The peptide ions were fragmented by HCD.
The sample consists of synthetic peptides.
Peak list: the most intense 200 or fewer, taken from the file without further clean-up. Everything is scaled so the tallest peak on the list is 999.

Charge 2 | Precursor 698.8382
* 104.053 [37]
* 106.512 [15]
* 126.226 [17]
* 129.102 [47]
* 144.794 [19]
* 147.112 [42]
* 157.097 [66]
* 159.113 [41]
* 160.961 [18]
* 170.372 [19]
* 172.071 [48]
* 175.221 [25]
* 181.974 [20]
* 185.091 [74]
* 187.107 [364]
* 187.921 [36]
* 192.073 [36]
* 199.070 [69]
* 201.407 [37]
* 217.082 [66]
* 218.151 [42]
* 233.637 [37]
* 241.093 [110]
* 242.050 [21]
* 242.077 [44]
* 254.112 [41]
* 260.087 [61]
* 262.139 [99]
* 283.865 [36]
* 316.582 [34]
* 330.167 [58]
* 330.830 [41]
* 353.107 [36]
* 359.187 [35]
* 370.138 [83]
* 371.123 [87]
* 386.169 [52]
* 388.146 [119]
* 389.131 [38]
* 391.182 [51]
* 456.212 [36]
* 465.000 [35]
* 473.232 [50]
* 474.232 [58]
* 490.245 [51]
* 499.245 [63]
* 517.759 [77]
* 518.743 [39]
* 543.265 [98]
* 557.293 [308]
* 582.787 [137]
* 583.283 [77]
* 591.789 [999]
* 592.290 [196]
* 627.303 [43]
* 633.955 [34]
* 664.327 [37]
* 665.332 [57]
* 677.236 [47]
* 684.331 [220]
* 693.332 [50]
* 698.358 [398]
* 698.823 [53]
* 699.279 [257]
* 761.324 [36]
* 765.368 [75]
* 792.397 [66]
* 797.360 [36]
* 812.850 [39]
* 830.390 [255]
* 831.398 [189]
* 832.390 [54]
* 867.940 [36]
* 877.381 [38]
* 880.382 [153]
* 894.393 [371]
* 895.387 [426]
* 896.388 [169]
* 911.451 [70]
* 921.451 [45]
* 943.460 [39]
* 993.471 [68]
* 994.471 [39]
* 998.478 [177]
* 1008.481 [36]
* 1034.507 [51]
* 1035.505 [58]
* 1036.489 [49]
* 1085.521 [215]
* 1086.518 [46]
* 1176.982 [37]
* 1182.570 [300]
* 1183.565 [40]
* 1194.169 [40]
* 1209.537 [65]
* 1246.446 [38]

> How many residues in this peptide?
13 residues in total.

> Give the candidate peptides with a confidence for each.
DVPSSNIGHVEDK [99%]

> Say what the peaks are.
y_11++ = 591.789 | a_2 = 187.107 | y_11 = 1182.570 | y_6 = 684.331 | y_10 = 1085.521 | y_11++ M+1 = 592.290 | y_9 = 998.478 | y_11-H2O++ = 582.787 | y_2 = 262.139 | y_10++ = 543.265 | y_8 = 911.451 | y_4 = 490.245 | y_3 = 391.182 | y_4-NH3 = 473.232 | y_1-H2O = 129.102 | y_10 M+1 = 1086.518 | y_5 = 627.303 | y_1 = 147.112 | y_11 M+1 = 1183.565

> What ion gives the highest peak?
For m/z 591.789, the assignment is y_11++: the last 11 residues (PSSNIGHVEDK), charge 2+.

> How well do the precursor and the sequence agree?
The error is -0.8 ppm relative to the theoretical m/z of 698.8388.

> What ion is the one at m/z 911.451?
Assignment for m/z 911.451: y_8, i.e. the last 8 residues (NIGHVEDK), charge 1+.